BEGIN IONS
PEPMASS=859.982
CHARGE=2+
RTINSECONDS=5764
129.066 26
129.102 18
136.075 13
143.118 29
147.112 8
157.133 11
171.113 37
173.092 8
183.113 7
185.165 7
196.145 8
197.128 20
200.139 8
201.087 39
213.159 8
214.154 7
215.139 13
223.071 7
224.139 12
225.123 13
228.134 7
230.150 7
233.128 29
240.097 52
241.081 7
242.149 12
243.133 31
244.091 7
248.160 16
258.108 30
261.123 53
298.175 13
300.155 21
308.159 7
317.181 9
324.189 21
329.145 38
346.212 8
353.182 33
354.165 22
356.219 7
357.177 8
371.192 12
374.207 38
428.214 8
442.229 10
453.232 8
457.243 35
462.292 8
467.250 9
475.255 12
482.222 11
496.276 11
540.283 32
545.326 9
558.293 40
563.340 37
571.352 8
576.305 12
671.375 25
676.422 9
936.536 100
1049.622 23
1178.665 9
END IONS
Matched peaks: {"129.102": "y1-H2O", "136.075": "immonium Y", "143.118": "a2", "147.112": "y1", "171.113": "b2", "230.150": "y2-H2O", "248.160": "y2", "300.155": "b3", "329.145": "int. AEQ", "353.182": "int. EQL-H2O", "356.219": "int. LEI", "371.192": "int. EQL", "374.207": "int. IPY", "428.214": "b4", "442.229": "int. AEQL", "462.292": "y4", "475.255": "int. PYIT", "545.326": "y5-H2O", "563.340": "y5", "576.305": "int. PYITT", "676.422": "y6", "936.536": "y8", "1049.622": "y9", "1178.665": "y10"}
Matches:
- VAEQLEIPYITTITK 99%
Calculated mass: 1717.9502 Da
Explained intensity: 43%
Bonds covered: 11 of 14
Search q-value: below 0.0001
Protein match: Electron transfer flavoprotein subunit beta (BG04_1722, A0A0B6AL16)
Position in protein: 131-145
Species: Priestia megaterium
Precursor neutral mass: 1717.949 Da
Order not shown by the fragments: V1-A2, P8-Y9, T12-I13

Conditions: Species of origin: Priestia megaterium NBRC 15308 = ATCC 14581. Conditions of this sample: strain: NBRC 15308 (ATCC 14581). The peptides come from proteins digested with trypsin. Spectrometer: Q Exactive.